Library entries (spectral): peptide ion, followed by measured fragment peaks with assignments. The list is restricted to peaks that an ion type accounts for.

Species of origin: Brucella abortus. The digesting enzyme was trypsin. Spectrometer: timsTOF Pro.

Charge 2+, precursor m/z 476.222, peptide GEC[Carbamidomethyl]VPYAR
[
232.11 / 2.60 internal-C[Carbamidomethyl]V-CO
260.10 / 1.82 internal-C[Carbamidomethyl]V
319.11 / 1.21 a3
347.10 / 14.65 b3
409.22 / 3.28 y3
489.24 / 4.39 y4-NH3
506.27 / 100.00 y4
588.32 / 2.75 y5-NH3
605.34 / 31.08 y5
688.28 / 2.25 b6-H2O
765.37 / 39.82 y6
]
Estimated probability: 99%

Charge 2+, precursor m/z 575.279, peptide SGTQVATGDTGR
[
228.10 / 1.94 b3-H2O
230.11 / 1.59 internal-TQ
246.11 / 3.42 b3
329.18 / 2.65 internal-TQV
333.19 / 12.46 y3
346.17 / 2.60 a4
356.16 / 16.14 b4-H2O
357.14 / 1.36 b4-NH3
374.17 / 14.82 b4
443.72 / 3.92 y9-H2O++
448.21 / 6.79 y4
456.21 / 7.61 b5-NH3
473.24 / 12.08 b5
503.25 / 2.98 y10++
505.24 / 16.47 y5
526.26 / 4.17 b6-H2O
527.25 / 1.78 b6-NH3
544.28 / 1.93 b6
606.28 / 36.84 y6
627.31 / 1.06 b7-H2O
645.32 / 1.32 b7
659.31 / 5.42 y7-H2O
677.32 / 100.00 y7
758.38 / 1.83 y8-H2O
776.39 / 38.57 y8
887.42 / 5.44 y9-NH3
904.45 / 10.48 y9
987.49 / 6.07 y10-H2O
1005.50 / 1.02 y10
1149.55 / 6.09 prec
]
Estimated probability: 99%

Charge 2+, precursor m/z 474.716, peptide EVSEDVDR
[
290.15 / 5.94 y2
332.11 / 4.11 internal-SED
389.21 / 10.23 y3
486.24 / 7.43 y4-H2O
504.24 / 35.94 y4
615.27 / 16.35 y5-H2O
633.28 / 16.96 y5
720.32 / 100.00 y6
]
Estimated probability: 99%

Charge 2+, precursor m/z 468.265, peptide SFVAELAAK
[
235.11 / 24.46 b2
300.16 / 8.87 internal-VAE
385.25 / 24.16 y4-NH3
402.27 / 22.02 y4
413.24 / 16.21 internal-VAEL
531.31 / 10.40 y5
602.35 / 92.04 y6
647.34 / 10.09 b6
701.42 / 100.00 y7
]
Estimated probability: 99%